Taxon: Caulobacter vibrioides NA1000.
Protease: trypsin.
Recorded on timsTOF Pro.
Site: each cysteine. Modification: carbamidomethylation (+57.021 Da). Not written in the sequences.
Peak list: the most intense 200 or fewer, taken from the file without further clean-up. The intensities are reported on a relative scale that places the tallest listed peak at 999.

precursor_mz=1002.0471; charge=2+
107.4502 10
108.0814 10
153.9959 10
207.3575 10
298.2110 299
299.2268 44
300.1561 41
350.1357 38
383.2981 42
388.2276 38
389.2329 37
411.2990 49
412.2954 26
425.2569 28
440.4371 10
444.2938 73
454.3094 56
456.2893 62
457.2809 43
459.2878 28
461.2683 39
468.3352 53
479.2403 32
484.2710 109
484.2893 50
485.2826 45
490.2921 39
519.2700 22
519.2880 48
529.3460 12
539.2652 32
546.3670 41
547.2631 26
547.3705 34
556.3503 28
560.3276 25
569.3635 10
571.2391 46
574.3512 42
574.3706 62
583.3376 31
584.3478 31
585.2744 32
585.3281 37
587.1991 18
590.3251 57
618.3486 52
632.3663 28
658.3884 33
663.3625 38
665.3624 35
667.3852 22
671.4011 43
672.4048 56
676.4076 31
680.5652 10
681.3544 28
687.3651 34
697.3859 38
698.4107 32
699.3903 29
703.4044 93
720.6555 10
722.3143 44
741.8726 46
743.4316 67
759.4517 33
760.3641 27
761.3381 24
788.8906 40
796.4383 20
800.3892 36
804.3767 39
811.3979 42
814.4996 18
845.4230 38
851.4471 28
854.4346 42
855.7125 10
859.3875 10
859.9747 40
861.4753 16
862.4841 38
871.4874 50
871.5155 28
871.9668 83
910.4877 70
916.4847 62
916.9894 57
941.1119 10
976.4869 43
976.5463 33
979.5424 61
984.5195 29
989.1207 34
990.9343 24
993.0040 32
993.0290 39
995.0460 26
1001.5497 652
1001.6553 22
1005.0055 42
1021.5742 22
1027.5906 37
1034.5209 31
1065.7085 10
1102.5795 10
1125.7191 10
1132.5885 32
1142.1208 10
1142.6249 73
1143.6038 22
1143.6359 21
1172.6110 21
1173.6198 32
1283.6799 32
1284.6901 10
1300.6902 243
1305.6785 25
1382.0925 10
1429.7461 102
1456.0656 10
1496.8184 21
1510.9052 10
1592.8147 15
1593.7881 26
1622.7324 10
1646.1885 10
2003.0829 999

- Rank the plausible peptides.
  1. IALIYEGTN[+0.9840]GVQALDLVGR | near certain, 99%

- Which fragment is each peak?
  298.2110  b3
300.1561  int. ALD
350.1357  int. YEG
411.2990  b4
444.2938  y4
546.3670  a5
556.3503  b5-H2O
574.3512  b5
672.4048  y6
703.4044  b6
743.4316  y7
861.4753  b8
871.4874  y8
976.4869  b9
993.0290  parent-H2O^2
1027.5906  y10
1132.5885  b11
1142.6249  y11
1143.6359  y11 iso1
1283.6799  y13-NH3
1284.6901  y13-NH3 iso1
1300.6902  y13
1429.7461  y14
1592.8147  y15
2003.0829  parent

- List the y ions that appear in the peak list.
  y4, y6, y7, y8, y10, y11, y13, y14 and y15.

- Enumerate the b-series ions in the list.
  b3, b4, b5, b6, b8, b9 and b11.

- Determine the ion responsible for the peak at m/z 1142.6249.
  The signal at m/z 1142.6249 is annotated y11: the last 11 residues (NGVQALDLVGR), charge 1+.